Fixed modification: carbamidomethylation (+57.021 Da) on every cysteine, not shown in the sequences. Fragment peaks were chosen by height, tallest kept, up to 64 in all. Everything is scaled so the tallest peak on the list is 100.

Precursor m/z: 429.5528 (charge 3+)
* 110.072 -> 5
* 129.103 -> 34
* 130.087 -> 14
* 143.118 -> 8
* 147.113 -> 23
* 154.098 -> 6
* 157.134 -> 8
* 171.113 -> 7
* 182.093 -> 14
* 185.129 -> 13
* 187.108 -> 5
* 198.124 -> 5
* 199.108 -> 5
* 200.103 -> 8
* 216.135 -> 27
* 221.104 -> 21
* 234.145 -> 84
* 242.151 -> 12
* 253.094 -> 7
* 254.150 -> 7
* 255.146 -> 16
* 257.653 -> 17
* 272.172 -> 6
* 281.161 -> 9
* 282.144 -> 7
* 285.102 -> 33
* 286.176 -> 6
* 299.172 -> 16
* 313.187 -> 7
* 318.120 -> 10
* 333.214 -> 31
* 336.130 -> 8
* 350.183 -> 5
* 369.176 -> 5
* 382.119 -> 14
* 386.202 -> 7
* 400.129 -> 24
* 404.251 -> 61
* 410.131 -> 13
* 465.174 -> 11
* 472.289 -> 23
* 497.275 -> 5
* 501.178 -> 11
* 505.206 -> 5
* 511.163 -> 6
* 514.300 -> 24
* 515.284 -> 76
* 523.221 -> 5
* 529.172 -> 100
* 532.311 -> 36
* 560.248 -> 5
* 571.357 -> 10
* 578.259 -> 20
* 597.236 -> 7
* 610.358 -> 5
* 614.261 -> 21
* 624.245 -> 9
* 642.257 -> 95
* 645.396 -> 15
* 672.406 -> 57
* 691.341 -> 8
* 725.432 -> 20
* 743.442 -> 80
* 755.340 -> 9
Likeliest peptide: M[+15.9949]HDELLQAVSK, 0.99
Chemical formula: C54H91N15O19S; Bond coverage: 9 of 10; Neutral mass: 1285.637 Da; Order not fixed by the main ion series: M1-H2
Annotated peaks: y1 at 147.113, y2 at 234.145, y3 at 333.214, y4 at 404.251, y5 at 532.311, y6 at 645.396, b2 at 285.102, b3 at 400.129, b4 at 529.172, b5 at 642.257, b6 at 755.340, y1-H2O at 129.103, y1-NH3 at 130.087, y2-H2O at 216.135, y5-H2O at 514.300, y5-NH3 at 515.284, y5-H2O 2+ at 257.653, b2-CH4SO at 221.104, b3-CH4SO at 336.130, b3-H2O at 382.119, b4-CH4SO at 465.174, b4-H2O at 511.163, b5-CH4SO at 578.259, b5-H2O at 624.245, b6-CH4SO at 691.341, a4 at 501.178, a5 at 614.261, internal AV-CO at 143.118, internal AV at 171.113, internal VS at 187.108, internal QA at 200.103, internal LQ at 242.151, internal HD at 253.094, internal QAV at 299.172, internal LQA at 313.187, internal QAVS at 386.202, H immonium at 110.072

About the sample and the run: The origin of the sample is Homo sapiens. The digesting enzyme was trypsin. Fragmentation by HCD.